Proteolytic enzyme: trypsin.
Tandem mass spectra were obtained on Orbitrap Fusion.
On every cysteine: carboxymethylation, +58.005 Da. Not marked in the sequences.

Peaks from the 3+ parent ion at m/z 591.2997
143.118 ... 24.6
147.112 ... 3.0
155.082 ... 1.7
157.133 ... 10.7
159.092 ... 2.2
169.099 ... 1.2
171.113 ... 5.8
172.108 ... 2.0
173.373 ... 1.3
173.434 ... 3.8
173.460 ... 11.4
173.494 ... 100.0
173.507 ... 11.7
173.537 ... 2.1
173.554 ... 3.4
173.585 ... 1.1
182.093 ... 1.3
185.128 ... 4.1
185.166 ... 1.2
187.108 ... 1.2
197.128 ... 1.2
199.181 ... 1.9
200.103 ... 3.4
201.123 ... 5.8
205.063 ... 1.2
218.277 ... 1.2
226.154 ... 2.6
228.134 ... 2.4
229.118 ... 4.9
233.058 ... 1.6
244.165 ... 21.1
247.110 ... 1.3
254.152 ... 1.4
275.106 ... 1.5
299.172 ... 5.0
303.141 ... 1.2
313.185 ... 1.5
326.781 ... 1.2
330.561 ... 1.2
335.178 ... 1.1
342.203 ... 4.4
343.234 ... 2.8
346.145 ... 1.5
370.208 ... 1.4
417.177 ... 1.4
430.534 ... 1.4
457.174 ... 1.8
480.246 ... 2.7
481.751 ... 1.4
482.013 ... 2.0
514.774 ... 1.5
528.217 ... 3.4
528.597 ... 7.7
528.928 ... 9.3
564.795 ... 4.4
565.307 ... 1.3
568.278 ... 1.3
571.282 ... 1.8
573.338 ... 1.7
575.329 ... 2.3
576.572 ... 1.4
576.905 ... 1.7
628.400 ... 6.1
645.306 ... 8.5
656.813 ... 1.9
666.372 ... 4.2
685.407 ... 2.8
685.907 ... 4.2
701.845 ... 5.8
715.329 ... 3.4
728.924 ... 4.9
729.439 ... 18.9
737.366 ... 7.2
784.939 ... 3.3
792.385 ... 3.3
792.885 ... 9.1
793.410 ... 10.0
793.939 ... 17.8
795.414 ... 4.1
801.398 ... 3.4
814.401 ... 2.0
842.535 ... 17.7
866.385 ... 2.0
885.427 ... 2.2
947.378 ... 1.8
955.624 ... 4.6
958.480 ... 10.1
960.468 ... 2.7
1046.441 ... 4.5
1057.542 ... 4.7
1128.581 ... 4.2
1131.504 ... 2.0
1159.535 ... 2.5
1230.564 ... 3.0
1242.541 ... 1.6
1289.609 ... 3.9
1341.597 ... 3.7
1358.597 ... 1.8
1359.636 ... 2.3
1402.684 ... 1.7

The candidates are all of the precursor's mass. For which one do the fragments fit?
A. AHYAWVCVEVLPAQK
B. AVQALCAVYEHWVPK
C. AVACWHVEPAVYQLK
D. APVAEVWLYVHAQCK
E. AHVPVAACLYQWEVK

Answer: B, AVQALCAVYEHWVPK.

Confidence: 0.99
Fragment ions: a2 (143.12), y1 (147.11), Imm-W (159.09), b2 (171.11), y2-H2O (226.15), y2 (244.17), b3 (299.17), internal QAL (313.19), y3 (343.23), internal ALC (346.15), b4 (370.21), internal ALCA (417.18), y9²⁺ (564.80), y10²⁺ (645.31), y5 (666.37), y11²⁺ (701.85), b12²⁺ (715.33), y12²⁺ (737.37), y13-H2O²⁺ (792.39), y13-NH3²⁺ (792.89), y6 (795.41), y13²⁺ (801.40), y7 (958.48), y8 (1057.54), y9 (1128.58), y10 (1289.61), y11 (1402.68)